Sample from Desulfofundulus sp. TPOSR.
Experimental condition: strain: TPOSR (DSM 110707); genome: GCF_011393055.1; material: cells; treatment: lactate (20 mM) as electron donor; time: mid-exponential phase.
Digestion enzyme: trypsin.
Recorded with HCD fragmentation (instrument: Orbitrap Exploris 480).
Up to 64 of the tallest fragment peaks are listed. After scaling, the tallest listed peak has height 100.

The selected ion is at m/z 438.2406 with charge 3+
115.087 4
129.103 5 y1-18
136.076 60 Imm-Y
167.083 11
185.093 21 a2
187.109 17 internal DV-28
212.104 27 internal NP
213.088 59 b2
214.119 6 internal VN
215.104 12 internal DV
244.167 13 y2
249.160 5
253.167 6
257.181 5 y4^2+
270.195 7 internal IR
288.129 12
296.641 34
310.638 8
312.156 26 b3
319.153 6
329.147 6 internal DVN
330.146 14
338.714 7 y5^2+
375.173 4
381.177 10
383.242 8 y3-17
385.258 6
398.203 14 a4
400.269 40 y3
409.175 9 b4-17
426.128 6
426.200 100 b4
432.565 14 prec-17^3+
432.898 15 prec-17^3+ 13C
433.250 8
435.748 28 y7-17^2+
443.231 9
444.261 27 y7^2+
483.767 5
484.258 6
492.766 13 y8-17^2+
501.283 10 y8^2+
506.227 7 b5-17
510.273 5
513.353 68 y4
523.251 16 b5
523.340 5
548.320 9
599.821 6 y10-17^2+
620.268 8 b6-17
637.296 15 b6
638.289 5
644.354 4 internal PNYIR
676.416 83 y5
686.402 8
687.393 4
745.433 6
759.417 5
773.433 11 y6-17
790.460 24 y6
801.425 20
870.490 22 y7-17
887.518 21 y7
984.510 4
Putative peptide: PDVNPNYIRPK [99%]
Formula: C59H93N17O17
Calculated mass: 1311.6935 Da
Matched intensity: 79%
Bonds covered: 8 of 10
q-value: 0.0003
Measured neutral mass: 1311.700 Da
Cleavage: one end was not made by the enzyme
Residues whose order the peaks leave open: P1-D2, P10-K11